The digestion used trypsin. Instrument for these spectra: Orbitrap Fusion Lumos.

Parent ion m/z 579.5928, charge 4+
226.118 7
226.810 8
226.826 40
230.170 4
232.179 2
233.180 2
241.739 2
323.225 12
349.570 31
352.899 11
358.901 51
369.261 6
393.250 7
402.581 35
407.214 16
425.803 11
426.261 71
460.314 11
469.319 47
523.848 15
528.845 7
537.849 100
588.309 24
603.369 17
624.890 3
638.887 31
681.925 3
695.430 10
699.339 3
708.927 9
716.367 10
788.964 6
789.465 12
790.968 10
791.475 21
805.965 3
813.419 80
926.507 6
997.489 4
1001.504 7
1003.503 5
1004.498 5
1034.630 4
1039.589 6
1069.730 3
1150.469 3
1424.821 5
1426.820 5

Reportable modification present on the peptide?
Yes. On the peptide: a TMTpro tag on the N-terminus and a TMTpro tag on K1.

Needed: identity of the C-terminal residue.
Arginine, written R.

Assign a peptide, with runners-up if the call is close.
(tmtpro)-K(tmtpro)ISHMALLPQGQVER
ID confidence: confident

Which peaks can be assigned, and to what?
int(PQ) 226.118; b4^3 358.901; b1^2 369.261; b5^3 402.581; y7^2 407.214; b2^2 425.803; b6^3 426.261; b3-H2O^2 460.314; b3^2 469.319; b4-H2O^2 528.845; b4^2 537.849; y5 588.309; b5^2 603.369; b6^2 638.887; b7^2 695.430; y6-NH3 699.339; y6 716.367; y7 813.419; y8 926.507; y9 1039.589

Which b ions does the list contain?
b1, b2, b3, b4, b5, b6 and b7.

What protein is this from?
Succinate dehydrogenase subunit B (sdhB, Q6MRP9), residues 186 to 200.

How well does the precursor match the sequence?
Calculated m/z 579.5933 implies an error of -0.8 ppm.

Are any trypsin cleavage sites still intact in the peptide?
Number missed: 1, directly after K1.